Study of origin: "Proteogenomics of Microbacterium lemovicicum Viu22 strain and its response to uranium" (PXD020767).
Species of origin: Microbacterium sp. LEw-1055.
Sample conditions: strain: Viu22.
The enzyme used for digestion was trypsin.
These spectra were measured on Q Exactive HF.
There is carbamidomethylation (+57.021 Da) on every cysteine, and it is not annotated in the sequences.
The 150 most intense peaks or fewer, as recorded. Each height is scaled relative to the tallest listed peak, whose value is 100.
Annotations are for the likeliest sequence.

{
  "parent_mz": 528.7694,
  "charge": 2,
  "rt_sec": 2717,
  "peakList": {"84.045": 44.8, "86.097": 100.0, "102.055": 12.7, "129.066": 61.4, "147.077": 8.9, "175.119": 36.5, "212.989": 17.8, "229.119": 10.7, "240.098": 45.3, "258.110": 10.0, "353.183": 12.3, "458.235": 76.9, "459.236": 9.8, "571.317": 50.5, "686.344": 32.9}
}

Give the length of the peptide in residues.
It contains 9 residues.

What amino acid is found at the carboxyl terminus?
Arginine, symbol R.

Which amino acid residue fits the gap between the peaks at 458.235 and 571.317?
Here the gap is 113.082, a match for leucine or isoleucine (L/I) with its residue mass of 113.084.

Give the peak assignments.
immonium E-H2O: 84.045
immonium L/I: 86.097
a1: 102.055
y1: 175.119
int. ID: 229.119
b2-H2O: 240.098
b2: 258.110
b3-H2O: 353.183
y4: 458.235
y4 isotope: 459.236
y5: 571.317
y6: 686.344

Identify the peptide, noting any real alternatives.
EQIDIGPER [99%]

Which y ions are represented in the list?
y1, y4, y5 and y6.

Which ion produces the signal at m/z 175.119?
m/z 175.119: y1, the last residue (R), charge 1+.

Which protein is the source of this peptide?
Oxidoreductase (NS220_07405, A0A147EXW8, Microbacterium testaceum), residues 98 to 106 (not unique: other genes encoding it, 7).

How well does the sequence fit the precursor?
Calculation gives m/z 528.7696, hence an error of -0.5 ppm.